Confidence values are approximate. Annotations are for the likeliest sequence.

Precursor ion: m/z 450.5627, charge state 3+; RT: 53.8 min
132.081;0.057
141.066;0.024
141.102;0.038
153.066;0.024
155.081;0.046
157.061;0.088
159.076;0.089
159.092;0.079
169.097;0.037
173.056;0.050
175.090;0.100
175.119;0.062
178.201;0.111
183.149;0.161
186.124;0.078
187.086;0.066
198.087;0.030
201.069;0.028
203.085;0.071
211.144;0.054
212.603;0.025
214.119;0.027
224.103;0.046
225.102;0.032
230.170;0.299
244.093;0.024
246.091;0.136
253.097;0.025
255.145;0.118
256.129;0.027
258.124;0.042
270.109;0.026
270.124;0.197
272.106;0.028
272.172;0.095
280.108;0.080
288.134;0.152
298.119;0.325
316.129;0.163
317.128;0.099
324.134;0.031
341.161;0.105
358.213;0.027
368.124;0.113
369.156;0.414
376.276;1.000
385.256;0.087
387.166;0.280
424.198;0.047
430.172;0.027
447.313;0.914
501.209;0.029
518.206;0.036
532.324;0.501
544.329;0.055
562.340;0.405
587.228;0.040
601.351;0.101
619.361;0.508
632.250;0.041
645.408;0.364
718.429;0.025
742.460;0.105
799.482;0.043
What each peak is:
376.276	y1
447.313	y2
562.340	y3
619.361	y4
718.429	y5
316.129	b2
387.166	b3
518.206	b4
632.250	b5
544.329	y3-H2O
601.351	y4-H2O
298.119	b2-H2O
369.156	b3-H2O
288.134	a2
173.056	internal GD
175.090	internal AM-CO
186.124	internal NV-CO
203.085	internal AM
214.119	internal NV
244.093	internal GDA
246.091	internal MN
258.124	internal WA
317.128	internal AMN
159.092	immonium W
230.170	cleaved tag
Peptide call: EWAMNVGDAK[TMT6plex] (very high)
Modifications: a TMT 6/10/11-plex tag on K10; Chemical formula: C56[13C]4H93N14[15N]O18S; Calculated monoisotopic mass: 1348.6648 Da; Precursor error: +1.1 ppm; Bonds covered: 8 of 9; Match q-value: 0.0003; Measured neutral mass: 1348.666 Da

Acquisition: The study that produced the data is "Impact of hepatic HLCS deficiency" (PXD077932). The origin of the sample is Mus musculus. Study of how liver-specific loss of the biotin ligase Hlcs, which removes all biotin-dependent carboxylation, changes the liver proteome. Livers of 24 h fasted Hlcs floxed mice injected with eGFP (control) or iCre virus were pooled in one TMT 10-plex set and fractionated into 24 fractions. Experimental condition: run type: fraction series; material: liver; genotype: Hlcs floxed; time: 24 h fasted; tmt mix: eGFP-injected control and iCre-injected Hlcs liver knockout; fraction: 20. Proteins were proteolysed with trypsin. Acquisition: HCD on Orbitrap Fusion Lumos.